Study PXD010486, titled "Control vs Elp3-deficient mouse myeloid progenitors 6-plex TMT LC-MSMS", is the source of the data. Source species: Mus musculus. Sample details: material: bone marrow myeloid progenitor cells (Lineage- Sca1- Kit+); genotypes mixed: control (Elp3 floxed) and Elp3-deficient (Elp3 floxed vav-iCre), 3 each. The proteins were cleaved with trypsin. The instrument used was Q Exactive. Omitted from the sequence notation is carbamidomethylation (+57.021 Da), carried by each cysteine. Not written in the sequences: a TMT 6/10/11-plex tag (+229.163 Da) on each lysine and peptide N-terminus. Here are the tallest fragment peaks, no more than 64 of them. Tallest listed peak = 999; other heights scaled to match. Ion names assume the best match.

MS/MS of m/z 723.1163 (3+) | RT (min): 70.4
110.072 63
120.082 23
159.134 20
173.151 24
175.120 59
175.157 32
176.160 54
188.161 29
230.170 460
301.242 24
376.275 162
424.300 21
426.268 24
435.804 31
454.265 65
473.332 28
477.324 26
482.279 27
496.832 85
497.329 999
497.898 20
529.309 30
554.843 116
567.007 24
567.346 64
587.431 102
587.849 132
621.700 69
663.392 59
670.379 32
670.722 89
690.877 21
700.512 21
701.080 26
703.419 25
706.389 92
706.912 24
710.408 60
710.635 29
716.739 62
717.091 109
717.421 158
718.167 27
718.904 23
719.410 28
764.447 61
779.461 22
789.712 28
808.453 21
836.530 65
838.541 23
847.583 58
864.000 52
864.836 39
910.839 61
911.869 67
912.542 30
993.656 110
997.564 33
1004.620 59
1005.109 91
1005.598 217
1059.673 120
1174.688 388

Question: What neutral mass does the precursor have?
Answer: M = (m/z − 1.00728) × 3 = 2166.327 Da.

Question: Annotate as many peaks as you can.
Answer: y1 +K at 376.275 | y4 +PYK at 993.656 | y4²⁺ at 497.329 | y5²⁺ +D at 554.843 | b1 +K at 587.431 | b2 +L at 700.512 | b3 +F at 847.583 | b3²⁺ at 424.300 | b5 +PD at 1059.673 | b6 +D at 1174.688 | b6²⁺ at 587.849 | immonium F at 120.082 | whole tag at 230.170

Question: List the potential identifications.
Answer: KLFPDDPYKK - 98%

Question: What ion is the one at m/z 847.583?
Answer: mz=847.583; ion=b3; description=the first 3 residues (KLF), charge 1+

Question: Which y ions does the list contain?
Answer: y1, y4 and y5.